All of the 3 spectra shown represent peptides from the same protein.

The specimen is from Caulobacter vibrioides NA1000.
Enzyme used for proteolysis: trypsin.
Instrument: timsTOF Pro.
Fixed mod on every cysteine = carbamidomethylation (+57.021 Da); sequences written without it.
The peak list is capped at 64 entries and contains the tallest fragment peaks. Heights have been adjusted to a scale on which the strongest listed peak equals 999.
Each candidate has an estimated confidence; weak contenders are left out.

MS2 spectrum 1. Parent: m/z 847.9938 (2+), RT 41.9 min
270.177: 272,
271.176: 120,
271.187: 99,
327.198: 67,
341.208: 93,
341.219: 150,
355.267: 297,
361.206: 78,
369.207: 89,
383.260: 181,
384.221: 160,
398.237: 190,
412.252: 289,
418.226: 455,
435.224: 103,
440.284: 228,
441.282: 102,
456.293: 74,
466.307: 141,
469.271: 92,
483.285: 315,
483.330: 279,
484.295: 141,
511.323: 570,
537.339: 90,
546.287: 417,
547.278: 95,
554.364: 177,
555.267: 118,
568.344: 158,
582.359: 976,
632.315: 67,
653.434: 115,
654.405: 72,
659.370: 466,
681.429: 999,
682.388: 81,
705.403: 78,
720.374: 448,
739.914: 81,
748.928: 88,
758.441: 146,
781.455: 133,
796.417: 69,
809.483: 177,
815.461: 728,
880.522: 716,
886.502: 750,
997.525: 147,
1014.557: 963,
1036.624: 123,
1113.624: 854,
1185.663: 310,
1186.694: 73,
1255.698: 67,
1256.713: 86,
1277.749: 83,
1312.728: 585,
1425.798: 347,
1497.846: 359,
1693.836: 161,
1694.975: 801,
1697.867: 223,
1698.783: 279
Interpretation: VVALGAAVQAGVLQGDVK, almost certain
Interpreted peaks:
270.177: 272 <b3+>,
271.176: 120 <?>,
271.187: 99 <?>,
327.198: 67 <?>,
341.208: 93 <?>,
341.219: 150 <internal-VLQ>,
355.267: 297 <a4+>,
361.206: 78 <y3+>,
369.207: 89 <?>,
383.260: 181 <b4+>,
384.221: 160 <?>,
398.237: 190 <internal-GVLQ>,
412.252: 289 <?>,
418.226: 455 <y4+>,
435.224: 103 <?>,
440.284: 228 <b5+>,
441.282: 102 <?>,
456.293: 74 <?>,
466.307: 141 <?>,
469.271: 92 <?>,
483.285: 315 <?>,
483.330: 279 <a6+>,
484.295: 141 <?>,
511.323: 570 <b6+>,
537.339: 90 <?>,
546.287: 417 <y5+>,
547.278: 95 <?>,
554.364: 177 <a7+>,
555.267: 118 <?>,
568.344: 158 <?>,
582.359: 976 <b7+>,
632.315: 67 <?>,
653.434: 115 <a8+>,
654.405: 72 <?>,
659.370: 466 <y6+>,
681.429: 999 <b8+>,
682.388: 81 <?>,
705.403: 78 <?>,
720.374: 448 <?>,
739.914: 81 <y16-H2O++>,
748.928: 88 <y16++>,
758.441: 146 <y7+>,
781.455: 133 <?>,
796.417: 69 <?>,
809.483: 177 <b9+>,
815.461: 728 <y8+>,
880.522: 716 <b10+>,
886.502: 750 <y9+>,
997.525: 147 <y10-NH3+>,
1014.557: 963 <y10+>,
1036.624: 123 <b12+>,
1113.624: 854 <y11+>,
1185.663: 310 <?>,
1186.694: 73 <?>,
1255.698: 67 <y13+>,
1256.713: 86 <?>,
1277.749: 83 <b14+>,
1312.728: 585 <y14+>,
1425.798: 347 <y15+>,
1497.846: 359 <?>,
1693.836: 161 <?>,
1694.975: 801 <precursor+>,
1697.867: 223 <?>,
1698.783: 279 <?>

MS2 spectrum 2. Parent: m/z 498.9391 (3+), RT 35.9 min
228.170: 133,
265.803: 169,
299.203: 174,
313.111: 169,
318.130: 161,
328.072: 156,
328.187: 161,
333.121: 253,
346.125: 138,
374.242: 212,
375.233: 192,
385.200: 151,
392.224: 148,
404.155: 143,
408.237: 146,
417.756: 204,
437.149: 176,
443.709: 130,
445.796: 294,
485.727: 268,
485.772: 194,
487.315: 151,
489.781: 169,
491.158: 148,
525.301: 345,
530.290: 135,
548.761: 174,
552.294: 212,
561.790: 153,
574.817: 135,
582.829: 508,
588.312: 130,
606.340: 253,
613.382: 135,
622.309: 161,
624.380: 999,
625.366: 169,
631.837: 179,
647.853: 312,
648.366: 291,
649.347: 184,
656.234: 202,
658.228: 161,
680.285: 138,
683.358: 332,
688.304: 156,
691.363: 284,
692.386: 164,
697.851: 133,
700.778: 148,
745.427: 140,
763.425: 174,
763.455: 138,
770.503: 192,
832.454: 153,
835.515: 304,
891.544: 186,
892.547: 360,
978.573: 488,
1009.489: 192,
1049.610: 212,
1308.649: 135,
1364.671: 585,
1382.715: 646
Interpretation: ISMNASGPLHLNIK, almost certain
Interpreted peaks:
228.170: 133 <?>,
265.803: 169 <?>,
299.203: 174 <?>,
313.111: 169 <?>,
318.130: 161 <?>,
328.072: 156 <?>,
328.187: 161 <?>,
333.121: 253 <internal-SMN>,
346.125: 138 <?>,
374.242: 212 <y3+>,
375.233: 192 <?>,
385.200: 151 <?>,
392.224: 148 <?>,
404.155: 143 <internal-SMNA>,
408.237: 146 <?>,
417.756: 204 <y7++>,
437.149: 176 <?>,
443.709: 130 <?>,
445.796: 294 <?>,
485.727: 268 <?>,
485.772: 194 <?>,
487.315: 151 <y4+>,
489.781: 169 <y9++>,
491.158: 148 <?>,
525.301: 345 <y10++>,
530.290: 135 <?>,
548.761: 174 <?>,
552.294: 212 <b11-H2O++>,
561.790: 153 <?>,
574.817: 135 <?>,
582.829: 508 <?>,
588.312: 130 <?>,
606.340: 253 <?>,
613.382: 135 <?>,
622.309: 161 <?>,
624.380: 999 <y5+>,
625.366: 169 <?>,
631.837: 179 <?>,
647.853: 312 <y12++>,
648.366: 291 <?>,
649.347: 184 <?>,
656.234: 202 <?>,
658.228: 161 <?>,
680.285: 138 <?>,
683.358: 332 <?>,
688.304: 156 <?>,
691.363: 284 <y13++>,
692.386: 164 <?>,
697.851: 133 <?>,
700.778: 148 <?>,
745.427: 140 <?>,
763.425: 174 <?>,
763.455: 138 <?>,
770.503: 192 <?>,
832.454: 153 <?>,
835.515: 304 <?>,
891.544: 186 <y8+>,
892.547: 360 <?>,
978.573: 488 <y9+>,
1009.489: 192 <?>,
1049.610: 212 <y10+>,
1308.649: 135 <?>,
1364.671: 585 <?>,
1382.715: 646 <?>

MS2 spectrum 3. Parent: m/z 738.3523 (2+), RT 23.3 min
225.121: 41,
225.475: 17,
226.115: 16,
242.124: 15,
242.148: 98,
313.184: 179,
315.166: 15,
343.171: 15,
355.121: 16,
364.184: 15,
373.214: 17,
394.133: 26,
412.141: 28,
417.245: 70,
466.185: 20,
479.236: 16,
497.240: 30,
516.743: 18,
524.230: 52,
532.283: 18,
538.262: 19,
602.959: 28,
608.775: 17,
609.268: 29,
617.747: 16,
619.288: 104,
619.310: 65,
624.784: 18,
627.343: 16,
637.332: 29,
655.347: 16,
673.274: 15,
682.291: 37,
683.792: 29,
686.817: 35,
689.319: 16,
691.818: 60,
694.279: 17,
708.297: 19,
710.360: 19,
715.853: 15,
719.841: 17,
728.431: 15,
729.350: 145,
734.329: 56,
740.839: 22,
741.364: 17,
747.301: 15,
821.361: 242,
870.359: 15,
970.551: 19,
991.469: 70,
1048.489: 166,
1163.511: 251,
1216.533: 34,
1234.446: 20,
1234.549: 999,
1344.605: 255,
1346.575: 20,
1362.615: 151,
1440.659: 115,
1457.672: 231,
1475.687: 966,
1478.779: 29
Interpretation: IQAN(+0.98)GGLSDSDIER, almost certain
Interpreted peaks:
225.121: 41 <b2-NH3+>,
225.475: 17 <?>,
226.115: 16 <?>,
242.124: 15 <?>,
242.148: 98 <b2+>,
313.184: 179 <b3+>,
315.166: 15 <internal-GGLS>,
343.171: 15 <?>,
355.121: 16 <?>,
364.184: 15 <?>,
373.214: 17 <?>,
394.133: 26 <?>,
412.141: 28 <?>,
417.245: 70 <y3+>,
466.185: 20 <?>,
479.236: 16 <?>,
497.240: 30 <?>,
516.743: 18 <?>,
524.230: 52 <?>,
532.283: 18 <y4+>,
538.262: 19 <?>,
602.959: 28 <?>,
608.775: 17 <y12-H2O++>,
609.268: 29 <y12-NH3++>,
617.747: 16 <?>,
619.288: 104 <?>,
619.310: 65 <y5+>,
624.784: 18 <?>,
627.343: 16 <a7+>,
637.332: 29 <b7-H2O+>,
655.347: 16 <b7+>,
673.274: 15 <?>,
682.291: 37 <?>,
683.792: 29 <?>,
686.817: 35 <?>,
689.319: 16 <?>,
691.818: 60 <?>,
694.279: 17 <?>,
708.297: 19 <?>,
710.360: 19 <?>,
715.853: 15 <?>,
719.841: 17 <?>,
728.431: 15 <?>,
729.350: 145 <precursor-H2O++>,
734.329: 56 <y6+>,
740.839: 22 <?>,
741.364: 17 <?>,
747.301: 15 <?>,
821.361: 242 <y7+>,
870.359: 15 <?>,
970.551: 19 <?>,
991.469: 70 <y9+>,
1048.489: 166 <y10+>,
1163.511: 251 <y11+>,
1216.533: 34 <y12-H2O+>,
1234.446: 20 <?>,
1234.549: 999 <y12+>,
1344.605: 255 <y13-H2O+>,
1346.575: 20 <?>,
1362.615: 151 <y13+>,
1440.659: 115 <?>,
1457.672: 231 <?>,
1475.687: 966 <precursor+>,
1478.779: 29 <?>

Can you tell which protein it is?
Chaperone protein DnaK (dnaK, P20442).

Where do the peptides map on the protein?
ISMNASGPLHLNIK (281-294), VVALGAAVQAGVLQGDVK (365-382), IQANGGLSDSDIER (496-509).

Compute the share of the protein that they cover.
46 of 631 residues covered (7%).